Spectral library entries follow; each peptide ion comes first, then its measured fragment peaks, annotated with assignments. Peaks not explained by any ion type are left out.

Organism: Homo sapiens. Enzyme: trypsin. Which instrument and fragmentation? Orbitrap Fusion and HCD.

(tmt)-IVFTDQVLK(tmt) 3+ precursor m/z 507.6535
101.071 5 imm. Q
120.081 11 imm. F
217.082 5 int(TD)
230.170 9 whole tag
244.093 6 int(DQ)
245.183 3 y2^2+
315.259 4 a1
343.254 10 b1
345.140 2 int(TDQ)
376.275 55 y1
442.322 31 b2
489.360 100 y2
561.397 2 a3
588.429 21 y3
589.389 31 b3
662.446 2 a4
672.429 8 b4-H2O
690.439 22 b4
699.461 5 y4-NH3
716.488 2 y4
787.457 3 b5-H2O
805.466 36 b5
905.531 6 a6
915.513 3 b6-H2O
933.525 34 b6
1032.594 3 b7
How sure: 0.99

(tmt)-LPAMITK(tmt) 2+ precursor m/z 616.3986
169.097 4 int(PA)
230.170 47 whole tag
300.137 4 int(PAM)
315.259 31 a1
343.254 63 b1
376.275 28 y1
445.272 5 y6^2+
477.323 15 y2
590.407 9 y3
607.882 4 prec-NH3^2+
642.386 6 b4
721.449 9 y4
792.488 6 y5
889.539 100 y6
How sure: 0.99

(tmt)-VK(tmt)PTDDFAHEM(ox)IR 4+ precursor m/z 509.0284
110.071 38 imm. H
120.081 19 imm. F
175.119 10 y1
230.170 15 whole tag
319.174 16 y5-CH4SO^2+
343.752 10 b2^2+
351.174 17 y5^2+
371.240 9 y3-CH4SO
386.691 4 y6^2+
428.227 5 y7-CH4SO^2+
435.239 5 y3
460.226 5 y7^2+
493.029 44 prec-CH4SO^4+
493.279 39 prec-CH4SO^4+ M+1
500.282 26 y4-CH4SO
500.317 16 b5^2+
504.775 4 prec-NH3^4+
533.624 5 b10^3+
557.829 100 b6^2+
564.282 16 y4
631.364 40 b7^2+
637.343 21 y5-CH4SO
666.883 46 b8^2+
701.342 12 y5
708.379 8 y6-CH4SO
How sure: 0.99

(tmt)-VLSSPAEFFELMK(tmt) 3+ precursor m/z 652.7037
102.055 6 imm. E
120.081 83 imm. F
230.170 14 whole tag
249.123 6 int(EF-CO)
267.149 10 int(FF-CO)
277.118 15 int(EF)
295.144 6 int(FF)
298.139 13 int(PAE)
329.238 4 b1
376.275 61 y1
424.186 4 int(EFF)
442.323 7 b2
507.316 79 y2
529.354 11 b3
598.378 15 b4-H2O
616.387 40 b4
620.401 51 y3
731.434 6 y4-H2O
749.443 37 y4
756.481 3 a6
784.477 29 b6
896.512 19 y5
913.520 100 b7
1032.593 4 a8
1043.584 6 y6
1060.588 36 b8
1336.690 5 b10
How sure: 0.99